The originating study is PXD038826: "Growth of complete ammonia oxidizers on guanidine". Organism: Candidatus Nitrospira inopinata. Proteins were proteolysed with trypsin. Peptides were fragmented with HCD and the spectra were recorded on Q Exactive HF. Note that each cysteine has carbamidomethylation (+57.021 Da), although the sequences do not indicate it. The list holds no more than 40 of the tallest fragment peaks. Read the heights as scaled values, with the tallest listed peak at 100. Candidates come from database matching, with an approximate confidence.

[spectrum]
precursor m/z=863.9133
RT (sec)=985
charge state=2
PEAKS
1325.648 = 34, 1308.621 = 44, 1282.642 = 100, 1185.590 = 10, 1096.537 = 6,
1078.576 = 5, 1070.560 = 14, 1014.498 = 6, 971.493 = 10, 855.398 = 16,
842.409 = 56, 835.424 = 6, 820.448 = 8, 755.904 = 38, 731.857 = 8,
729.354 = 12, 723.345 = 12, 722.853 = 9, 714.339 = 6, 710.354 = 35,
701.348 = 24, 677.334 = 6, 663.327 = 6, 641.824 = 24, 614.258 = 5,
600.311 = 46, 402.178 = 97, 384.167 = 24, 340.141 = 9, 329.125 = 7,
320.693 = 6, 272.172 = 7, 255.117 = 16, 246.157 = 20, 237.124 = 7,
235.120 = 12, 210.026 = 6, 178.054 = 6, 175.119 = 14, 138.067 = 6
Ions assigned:
y1 175.12
y2 246.16
y6 600.31
y7 729.35
y9 1014.50
y12 1325.65
y12^2 663.33
y13^2 731.86
b3 402.18
b5 614.26
y10-NH3 1096.54
y12-NH3 1308.62
y13-H2O^2 722.85
y13-NH3^2 723.35
b3-H2O 384.17
a2 237.12
p-NH3^2 855.40
int. HP 235.12
Best candidate: TYHPDVNK(carb)EPGAEAR
How sure: toss-up, 40%
Alternative assignments: something unlisted - toss-up, 60%